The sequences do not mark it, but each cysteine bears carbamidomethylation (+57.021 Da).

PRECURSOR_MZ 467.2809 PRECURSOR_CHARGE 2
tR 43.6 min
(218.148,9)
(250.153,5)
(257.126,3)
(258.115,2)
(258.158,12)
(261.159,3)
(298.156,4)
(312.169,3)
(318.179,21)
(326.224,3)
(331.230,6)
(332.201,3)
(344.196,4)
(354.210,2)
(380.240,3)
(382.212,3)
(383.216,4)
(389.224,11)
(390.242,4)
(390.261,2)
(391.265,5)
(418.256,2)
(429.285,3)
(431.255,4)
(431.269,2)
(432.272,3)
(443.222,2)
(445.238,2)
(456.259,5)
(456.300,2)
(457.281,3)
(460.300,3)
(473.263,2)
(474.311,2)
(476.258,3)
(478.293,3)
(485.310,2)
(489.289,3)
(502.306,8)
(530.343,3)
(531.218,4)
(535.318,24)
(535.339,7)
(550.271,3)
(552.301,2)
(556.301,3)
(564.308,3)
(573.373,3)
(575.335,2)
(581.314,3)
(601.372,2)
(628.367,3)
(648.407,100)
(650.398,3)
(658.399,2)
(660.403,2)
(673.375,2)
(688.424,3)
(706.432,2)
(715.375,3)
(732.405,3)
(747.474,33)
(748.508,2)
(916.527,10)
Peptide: WVLGFLAK [0.99]
PTMs: none
Chemical formula: C48H72N10O9
Theoretical neutral mass: 932.5484 Da
Precursor mass error: -1.2 ppm
Bond coverage: 6 of 7
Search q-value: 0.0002
From protein: TadB-related pilus assembly protein CpaG (cpaG, A0A0H3CC65)
Protein positions: 137-144
Precursor neutral mass: 932.547 Da
Residues the ladder does not order: A7-K8
Peak annotations:
- y2, 218.148
- y3, 331.230
- y4, 478.293
- y5, 535.318
- y6, 648.407
- y7, 747.474
- b4, 456.259
- a2, 258.158
- internal FL, 261.159
- internal LGF, 318.179

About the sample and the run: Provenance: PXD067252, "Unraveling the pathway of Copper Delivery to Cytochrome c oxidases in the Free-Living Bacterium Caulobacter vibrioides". Source species: Caulobacter vibrioides NA1000. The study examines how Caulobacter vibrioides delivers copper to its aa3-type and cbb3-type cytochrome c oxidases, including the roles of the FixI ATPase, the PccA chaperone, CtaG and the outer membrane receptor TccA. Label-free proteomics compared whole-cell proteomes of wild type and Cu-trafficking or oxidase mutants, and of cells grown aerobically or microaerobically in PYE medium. Recorded for this sample: strain: NA1000; material: whole cells. Proteolytic enzyme: trypsin. Measurements were performed with timsTOF Pro as the instrument.